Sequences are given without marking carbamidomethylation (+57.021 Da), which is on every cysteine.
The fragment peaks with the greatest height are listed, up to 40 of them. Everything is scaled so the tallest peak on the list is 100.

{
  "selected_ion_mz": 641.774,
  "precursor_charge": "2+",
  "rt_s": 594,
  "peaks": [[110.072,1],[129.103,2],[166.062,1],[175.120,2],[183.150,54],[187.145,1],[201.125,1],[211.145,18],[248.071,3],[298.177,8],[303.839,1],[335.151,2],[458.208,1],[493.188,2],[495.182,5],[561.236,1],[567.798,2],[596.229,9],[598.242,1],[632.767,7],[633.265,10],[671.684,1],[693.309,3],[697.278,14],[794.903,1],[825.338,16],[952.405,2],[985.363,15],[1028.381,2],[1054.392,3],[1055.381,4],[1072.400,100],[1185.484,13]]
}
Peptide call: PISCQTTCCR
Conf.: 99%
Mods: only the fixed ones | Formula: C48H83N17O18S3 | Theoretical neutral mass: 1281.5264 Da | Intensity explained: 94% | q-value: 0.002
Assignments:
y1: 175.120
a2: 183.150
int(IS): 201.125
b2: 211.145
int(SC): 248.071
b3: 298.177
y2: 335.151
b4: 458.208
y7++: 493.188
y3: 495.182
y4: 596.229
precursor-H2O++: 632.767
precursor-NH3++: 633.265
y5: 697.278
y6: 825.338
y7: 985.363
y8-H2O: 1054.392
y8-NH3: 1055.381
y8: 1072.400
y9: 1185.484

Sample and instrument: Digested with trypsin. Mass spectrometer Orbitrap Fusion Lumos, fragmentation HCD.